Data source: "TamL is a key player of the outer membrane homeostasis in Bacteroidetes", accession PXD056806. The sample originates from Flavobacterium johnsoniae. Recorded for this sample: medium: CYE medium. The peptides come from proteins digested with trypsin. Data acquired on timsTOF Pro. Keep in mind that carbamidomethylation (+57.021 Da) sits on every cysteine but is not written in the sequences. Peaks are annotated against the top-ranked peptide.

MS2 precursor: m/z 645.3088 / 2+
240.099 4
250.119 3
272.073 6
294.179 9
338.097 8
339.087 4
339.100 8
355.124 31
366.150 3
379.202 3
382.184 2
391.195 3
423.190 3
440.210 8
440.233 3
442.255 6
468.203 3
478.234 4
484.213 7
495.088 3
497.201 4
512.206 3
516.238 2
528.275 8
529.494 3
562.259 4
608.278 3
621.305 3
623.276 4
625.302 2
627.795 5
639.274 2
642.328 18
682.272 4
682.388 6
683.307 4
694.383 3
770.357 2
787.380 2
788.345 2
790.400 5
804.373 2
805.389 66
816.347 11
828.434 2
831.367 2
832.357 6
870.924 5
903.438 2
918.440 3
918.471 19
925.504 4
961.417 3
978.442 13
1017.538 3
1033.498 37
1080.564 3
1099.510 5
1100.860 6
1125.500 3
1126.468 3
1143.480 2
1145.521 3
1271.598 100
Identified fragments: y2 294.179, y4 528.275, y5 642.328, y6 805.389, y7 918.471, y8 1033.498, y5-NH3 625.302, y6-H2O 787.380, b2-NH3 240.099, b3-NH3 355.124, b4-NH3 468.203, b7-H2O 831.367, b7-NH3 832.357, b8-H2O 978.442, b9-H2O 1125.500, b9-NH3 1126.468, int IYN 391.195
First choice: QQDIYNSFFK
Certainty: 99%
Close rivals: none found
PTMs: none; Molecular formula: C60H84N14O18; Calculated mass: 1288.6088 Da; Error: -4.5 ppm; Backbone bonds with an ion: 6 of 9; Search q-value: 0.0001; From protein: Starch-binding associating with outer membrane (SAMN05444388_10230, A0A1M5IBU1); Position in protein: 164-173; Taxon: Flavobacterium johnsoniae; Measured neutral mass: 1288.603 Da